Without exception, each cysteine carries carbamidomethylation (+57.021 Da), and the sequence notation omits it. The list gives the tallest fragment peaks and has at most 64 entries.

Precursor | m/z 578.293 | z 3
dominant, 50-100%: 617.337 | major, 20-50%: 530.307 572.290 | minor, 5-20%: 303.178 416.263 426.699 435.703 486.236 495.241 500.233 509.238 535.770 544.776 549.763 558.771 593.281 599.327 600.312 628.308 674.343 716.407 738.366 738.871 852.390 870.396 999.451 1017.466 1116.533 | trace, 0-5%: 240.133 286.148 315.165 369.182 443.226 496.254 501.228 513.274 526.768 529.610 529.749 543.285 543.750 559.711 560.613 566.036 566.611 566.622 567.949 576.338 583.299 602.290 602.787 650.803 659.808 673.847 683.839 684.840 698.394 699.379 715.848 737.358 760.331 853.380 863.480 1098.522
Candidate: EKERPDDFVSNLAGR - 99%
Formula: C73H117N23O26
Explained intensity: 75%
Bond coverage: 9 of 14
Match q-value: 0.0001
Measured neutral mass: 1731.857 Da
Stretches of unproven order: E1-K2, P5-D7, A13-R15
Fragment ions:
240.133,b(2)-H2O
286.148,y(3)-NH3
303.178,y(3)
315.165,int(SNL)
369.182,b(3)-H2O
416.263,y(4)
426.699,b(7)-H2O²⁺
435.703,b(7)²⁺
500.233,b(8)-H2O²⁺
509.238,b(8)²⁺
513.274,y(5)-NH3
530.307,y(5)
543.285,b(4)
549.763,b(9)-H2O²⁺
558.771,b(9)²⁺
572.290,prec-H2O³⁺
593.281,b(10)-H2O²⁺
599.327,y(6)-H2O
600.312,y(6)-NH3
602.290,b(10)²⁺
617.337,y(6)
650.803,b(11)-NH3²⁺
673.847,y(12)²⁺
698.394,y(7)-H2O
699.379,y(7)-NH3
715.848,b(12)²⁺
716.407,y(7)
737.358,b(6)-H2O
738.366,y(13)²⁺
738.871,y(13)²⁺+i
852.390,b(7)-H2O
853.380,b(7)-NH3
863.480,y(8)
870.396,b(7)
999.451,b(8)-H2O
1017.466,b(8)
1098.522,b(9)-H2O
1116.533,b(9)

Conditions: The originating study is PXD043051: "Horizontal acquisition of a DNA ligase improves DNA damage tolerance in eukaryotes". The sample under study is from Adineta vaga. Experimental condition: material: whole animal soluble protein extract. Digestion enzyme: trypsin. Run on timsTOF Pro.